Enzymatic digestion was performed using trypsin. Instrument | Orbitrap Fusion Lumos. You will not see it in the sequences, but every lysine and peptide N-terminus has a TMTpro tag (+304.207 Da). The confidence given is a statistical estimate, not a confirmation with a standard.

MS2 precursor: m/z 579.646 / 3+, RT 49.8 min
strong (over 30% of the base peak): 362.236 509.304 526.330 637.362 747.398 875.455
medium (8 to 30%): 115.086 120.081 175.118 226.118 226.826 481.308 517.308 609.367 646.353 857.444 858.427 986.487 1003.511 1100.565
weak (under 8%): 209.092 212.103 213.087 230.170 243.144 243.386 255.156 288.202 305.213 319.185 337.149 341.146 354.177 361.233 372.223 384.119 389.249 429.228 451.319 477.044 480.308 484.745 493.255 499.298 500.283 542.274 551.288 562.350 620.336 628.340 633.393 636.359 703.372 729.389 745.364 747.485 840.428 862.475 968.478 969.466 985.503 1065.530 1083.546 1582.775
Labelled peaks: 175.12 is y1 | 288.20 is y2 | 389.25 is y3 | 517.31 is y4 | 646.35 is y5 | 747.40 is y6 | 875.46 is y7 | 1003.51 is y8 | 1100.57 is y9 | 362.24 is b1 | 509.30 is b2 | 637.36 is b3 | 862.48 is b5 | 372.22 is y3-NH3 | 499.30 is y4-H2O | 500.28 is y4-NH3 | 628.34 is y5-H2O | 729.39 is y6-H2O | 857.44 is y7-H2O | 858.43 is y7-NH3 | 429.23 is y7-H2O^2 | 985.50 is y8-H2O | 986.49 is y8-NH3 | 493.26 is y8-H2O^2 | 1083.55 is y9-NH3 | 542.27 is y9-NH3^2 | 620.34 is b3-NH3 | 481.31 is a2 | 609.37 is a3 | 226.12 is int. QP | 354.18 is int. QPQ | 120.08 is imm F | 305.21 is intact tag
Ranked matches:
#1 GFQPQQTEQTLR, confident, 99%
PTMs: only the fixed ones
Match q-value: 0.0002
Precursor neutral mass: 1735.916 Da